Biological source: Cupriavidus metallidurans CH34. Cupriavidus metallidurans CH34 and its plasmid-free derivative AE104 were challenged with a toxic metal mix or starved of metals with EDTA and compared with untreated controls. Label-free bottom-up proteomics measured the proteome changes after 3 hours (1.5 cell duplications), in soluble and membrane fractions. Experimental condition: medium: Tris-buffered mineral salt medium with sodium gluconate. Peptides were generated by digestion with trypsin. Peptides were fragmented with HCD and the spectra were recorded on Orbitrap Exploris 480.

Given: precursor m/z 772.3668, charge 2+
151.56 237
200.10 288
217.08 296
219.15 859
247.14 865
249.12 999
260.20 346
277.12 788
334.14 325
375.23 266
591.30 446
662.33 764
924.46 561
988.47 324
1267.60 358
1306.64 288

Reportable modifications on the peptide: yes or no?
Modifications to report: none.

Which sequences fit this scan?
FEGSAQYVATDDLK (very high)

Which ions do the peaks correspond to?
{"200.10": "internal AQ", "217.08": "internal TD", "249.12": "a2", "260.20": "y2", "277.12": "b2", "334.14": "b3", "375.23": "y3", "591.30": "y5", "662.33": "y6", "924.46": "y8", "1267.60": "y12"}

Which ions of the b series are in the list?
b2 and b3.

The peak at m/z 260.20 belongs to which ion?
The annotation at m/z 260.20 is y2, which stands for the last 2 residues (LK), charge 1+.

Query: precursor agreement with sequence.
The mass error is -0.7 ppm, as the calculated m/z is 772.3674.

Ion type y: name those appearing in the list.
y2, y3, y5, y6, y8 and y12.